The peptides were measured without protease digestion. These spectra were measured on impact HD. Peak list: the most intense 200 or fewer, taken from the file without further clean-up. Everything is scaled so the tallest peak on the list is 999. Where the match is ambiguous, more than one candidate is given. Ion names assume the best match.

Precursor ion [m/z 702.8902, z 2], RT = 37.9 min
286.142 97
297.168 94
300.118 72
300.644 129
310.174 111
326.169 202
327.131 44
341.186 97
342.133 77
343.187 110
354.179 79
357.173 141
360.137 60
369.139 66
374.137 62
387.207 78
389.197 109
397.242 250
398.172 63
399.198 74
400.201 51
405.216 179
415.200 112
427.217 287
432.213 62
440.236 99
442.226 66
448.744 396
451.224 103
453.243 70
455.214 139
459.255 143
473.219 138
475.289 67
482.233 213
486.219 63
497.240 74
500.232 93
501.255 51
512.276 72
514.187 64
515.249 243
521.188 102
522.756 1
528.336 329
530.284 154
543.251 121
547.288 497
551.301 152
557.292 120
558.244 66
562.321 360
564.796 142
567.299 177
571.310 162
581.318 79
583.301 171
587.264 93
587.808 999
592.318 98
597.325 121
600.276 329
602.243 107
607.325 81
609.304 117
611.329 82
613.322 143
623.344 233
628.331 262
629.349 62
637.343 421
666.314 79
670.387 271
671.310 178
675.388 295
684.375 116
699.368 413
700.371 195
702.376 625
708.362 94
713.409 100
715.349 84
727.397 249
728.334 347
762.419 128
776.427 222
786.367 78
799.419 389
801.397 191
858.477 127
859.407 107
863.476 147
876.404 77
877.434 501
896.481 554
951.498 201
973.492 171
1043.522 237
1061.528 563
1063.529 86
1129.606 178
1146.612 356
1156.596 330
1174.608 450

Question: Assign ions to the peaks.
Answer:
528.336 y5
858.477 y8
1129.606 y11
629.349 y12^2+
405.216 b3
547.288 b5
675.388 b6
762.419 b7
877.434 b8
1061.528 b10
1174.608 b11
587.808 b11^2+
637.343 b12^2+
387.207 b3-H2O
1043.522 b10-H2O
522.756 b10-NH3^2+
1156.596 b11-H2O
628.331 b12-H2O^2+
1146.612 a11
300.118 int(SDP)
397.242 int(PSIV)

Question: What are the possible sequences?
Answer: FKEAAKSDPSIVL
Confidence: 99%